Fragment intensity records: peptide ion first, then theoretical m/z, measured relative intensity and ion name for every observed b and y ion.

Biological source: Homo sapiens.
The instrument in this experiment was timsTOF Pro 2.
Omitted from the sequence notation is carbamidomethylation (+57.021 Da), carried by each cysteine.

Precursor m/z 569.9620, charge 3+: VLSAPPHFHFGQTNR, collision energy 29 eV
430.2121/50 y7^2
503.7463/28 y8^2
518.2681/9 y4
567.2982/36 b10^2
572.2758/100 y9^2
575.2896/15 y5
620.8021/51 y10^2
669.3286/100 y11^2
704.8471/21 y12^2
722.3580/21 y6
748.3631/29 y13^2
859.4169/34 y7
986.5207/19 b9
1006.4854/7 y8
1143.5443/20 y9
1240.5970/22 y10

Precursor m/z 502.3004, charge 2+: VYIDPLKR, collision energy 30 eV
263.1390/13 b2
303.2139/3 y2
376.2231/3 b3
513.3508/100 y4
628.3777/17 y5
741.4617/10 y6
904.5251/12 y7

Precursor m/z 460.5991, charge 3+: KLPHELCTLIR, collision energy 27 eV
303.1739/62 b5^2
502.3347/100 y4
521.2791/48 y8^2
662.3654/77 y5
775.4495/42 y6

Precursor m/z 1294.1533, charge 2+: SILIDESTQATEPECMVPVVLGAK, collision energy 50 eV
275.1714/17 y3
388.2554/79 y4
487.3239/67 y5
683.4451/50 y7
758.3931/64 b7
859.4407/39 b8
987.4993/40 b9
1058.5364/100 b10
1159.5841/15 b11
1288.6267/54 b12
1299.6799/15 y12
1385.6794/54 b13
1428.7225/15 y13
1529.7703/14 y14

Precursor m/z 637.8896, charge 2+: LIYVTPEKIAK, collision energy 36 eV
227.1754/28 b2
331.2340/15 y3
390.2387/100 b3
459.3289/42 y4
489.3072/26 b4
588.3715/91 y5
685.4243/79 y6
786.4720/73 y7
885.5404/67 y8
1048.6038/49 y9